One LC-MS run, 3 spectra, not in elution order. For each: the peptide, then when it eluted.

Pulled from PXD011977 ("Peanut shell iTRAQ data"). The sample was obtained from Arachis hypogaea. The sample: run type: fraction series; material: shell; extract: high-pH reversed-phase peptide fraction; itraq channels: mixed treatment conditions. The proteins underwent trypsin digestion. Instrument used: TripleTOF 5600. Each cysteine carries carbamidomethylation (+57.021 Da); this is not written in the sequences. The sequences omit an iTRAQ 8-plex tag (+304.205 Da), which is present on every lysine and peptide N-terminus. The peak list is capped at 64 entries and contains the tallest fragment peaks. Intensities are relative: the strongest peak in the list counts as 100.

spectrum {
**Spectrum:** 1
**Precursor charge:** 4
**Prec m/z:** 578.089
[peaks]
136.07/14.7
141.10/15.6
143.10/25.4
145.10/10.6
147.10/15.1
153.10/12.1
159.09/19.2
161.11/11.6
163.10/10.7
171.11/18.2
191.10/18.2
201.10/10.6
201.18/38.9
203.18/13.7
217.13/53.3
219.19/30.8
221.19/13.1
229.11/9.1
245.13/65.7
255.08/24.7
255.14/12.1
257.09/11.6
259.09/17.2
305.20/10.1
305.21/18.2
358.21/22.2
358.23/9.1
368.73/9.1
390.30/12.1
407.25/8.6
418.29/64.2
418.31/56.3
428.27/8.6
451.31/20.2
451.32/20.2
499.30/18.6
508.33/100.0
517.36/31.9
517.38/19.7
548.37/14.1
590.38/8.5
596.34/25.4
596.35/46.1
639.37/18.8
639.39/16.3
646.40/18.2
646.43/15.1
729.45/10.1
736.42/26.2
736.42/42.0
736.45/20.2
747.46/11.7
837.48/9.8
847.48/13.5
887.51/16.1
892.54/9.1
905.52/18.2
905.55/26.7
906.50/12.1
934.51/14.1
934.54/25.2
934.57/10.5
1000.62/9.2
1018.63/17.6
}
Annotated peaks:
cleaved tag 305.21
a1 390.30
b1 418.29
y1 451.32
y2 508.33
b2 517.36
y3 639.37
b3 646.40
b4-H2O 729.45
y4 736.42
b4 747.46
y5 837.48
b6-H2O 887.51
b6 905.52
y6 934.54
b7-H2O 1000.62
Hits:
* LVETTGIPFLPTPMGK, almost certain, 99%
Recorded at 46.9 min

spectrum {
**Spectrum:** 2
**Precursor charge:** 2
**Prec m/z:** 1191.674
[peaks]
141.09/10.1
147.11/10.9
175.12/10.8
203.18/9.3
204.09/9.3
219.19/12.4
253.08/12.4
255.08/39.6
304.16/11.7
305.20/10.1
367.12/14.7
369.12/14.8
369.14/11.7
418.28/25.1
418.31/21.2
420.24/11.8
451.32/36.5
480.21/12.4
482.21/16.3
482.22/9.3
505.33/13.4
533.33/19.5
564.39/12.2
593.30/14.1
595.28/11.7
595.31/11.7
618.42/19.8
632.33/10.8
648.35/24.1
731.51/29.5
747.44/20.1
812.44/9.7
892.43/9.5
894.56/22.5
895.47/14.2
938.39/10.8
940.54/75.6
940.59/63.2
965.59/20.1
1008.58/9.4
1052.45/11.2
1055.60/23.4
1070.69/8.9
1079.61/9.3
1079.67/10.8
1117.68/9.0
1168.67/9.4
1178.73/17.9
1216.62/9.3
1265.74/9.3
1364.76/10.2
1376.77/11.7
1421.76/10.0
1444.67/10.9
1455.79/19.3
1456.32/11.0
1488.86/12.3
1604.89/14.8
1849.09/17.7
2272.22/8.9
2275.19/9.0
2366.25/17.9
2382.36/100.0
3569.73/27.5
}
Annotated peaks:
y1 451.32
b2 505.33
b3 618.42
b4 731.51
b5 894.56
b6 965.59
y7 1117.68
b8 1178.73
b9 1265.74
y11 1488.86
Hits:
* ISLLYANVSPDDILLK, almost certain, 99%
Recorded at 54.0 min

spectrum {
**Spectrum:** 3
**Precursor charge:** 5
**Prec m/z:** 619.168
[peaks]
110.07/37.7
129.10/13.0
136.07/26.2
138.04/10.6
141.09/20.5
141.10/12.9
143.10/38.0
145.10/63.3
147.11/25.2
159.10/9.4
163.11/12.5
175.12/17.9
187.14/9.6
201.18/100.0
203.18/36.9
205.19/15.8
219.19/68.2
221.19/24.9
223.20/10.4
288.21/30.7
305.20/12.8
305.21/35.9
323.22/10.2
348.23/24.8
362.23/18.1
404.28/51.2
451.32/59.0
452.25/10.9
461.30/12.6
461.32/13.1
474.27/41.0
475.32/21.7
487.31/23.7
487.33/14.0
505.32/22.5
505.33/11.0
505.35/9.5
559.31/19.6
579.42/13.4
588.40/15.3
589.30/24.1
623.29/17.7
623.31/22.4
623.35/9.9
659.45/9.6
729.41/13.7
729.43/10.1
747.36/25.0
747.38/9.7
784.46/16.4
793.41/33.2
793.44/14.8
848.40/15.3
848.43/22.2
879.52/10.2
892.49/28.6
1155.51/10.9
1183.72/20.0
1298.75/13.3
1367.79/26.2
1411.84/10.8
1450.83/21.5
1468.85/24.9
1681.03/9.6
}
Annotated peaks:
b1 404.28
y1 451.32
b2-H2O 487.31
b2 505.33
b9++ 784.46
y6 1183.72
y7 1298.75
b7 1367.79
y8 1411.84
b8-H2O 1450.83
b8 1468.85
b10 1681.03
Hits:
* VTISKDDTVILDGAGDKK, almost certain, 99%
Recorded at 18.4 min